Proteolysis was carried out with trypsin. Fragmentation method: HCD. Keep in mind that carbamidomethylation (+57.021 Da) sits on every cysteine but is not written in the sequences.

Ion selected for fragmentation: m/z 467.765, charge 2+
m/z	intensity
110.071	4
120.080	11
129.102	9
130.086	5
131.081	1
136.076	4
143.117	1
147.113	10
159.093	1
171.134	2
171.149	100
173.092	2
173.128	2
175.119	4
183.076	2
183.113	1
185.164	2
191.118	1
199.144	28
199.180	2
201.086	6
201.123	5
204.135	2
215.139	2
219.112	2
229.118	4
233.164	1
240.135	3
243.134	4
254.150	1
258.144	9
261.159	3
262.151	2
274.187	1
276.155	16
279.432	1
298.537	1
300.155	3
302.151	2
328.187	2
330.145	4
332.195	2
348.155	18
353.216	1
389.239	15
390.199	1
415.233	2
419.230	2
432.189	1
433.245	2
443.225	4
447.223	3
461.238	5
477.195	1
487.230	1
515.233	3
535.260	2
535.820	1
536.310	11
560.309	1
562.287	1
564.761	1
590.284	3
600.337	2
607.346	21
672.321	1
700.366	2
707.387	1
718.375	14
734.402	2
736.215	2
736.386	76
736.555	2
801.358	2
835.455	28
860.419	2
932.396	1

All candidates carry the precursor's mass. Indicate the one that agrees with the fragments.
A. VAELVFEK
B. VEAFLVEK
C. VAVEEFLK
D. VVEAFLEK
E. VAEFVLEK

D; VVEAFLEK.

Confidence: 99%
Peaks accounted for:
y1 147.113
y2 276.155
y3 389.239
y4 536.310
y5 607.346
y6 736.386
y7 835.455
b2 199.144
b3 328.187
y1-18 129.102
y1-17 130.086
y2-18 258.144
y6-18 718.375
a2 171.149
internal EA-28 173.092
internal EA-18 183.076
internal AF-28 191.118
internal EA 201.086
internal VE-28 201.123
internal LE-28 215.139
internal AF 219.112
internal VE 229.118
internal FL-28 233.164
internal LE 243.134
internal FL 261.159
internal VEA 300.155
internal EAF-18 330.145
internal AFL 332.195
internal EAF 348.155
internal FLE 390.199
internal VEAF 447.223
internal EAFL 461.238
immonium F 120.080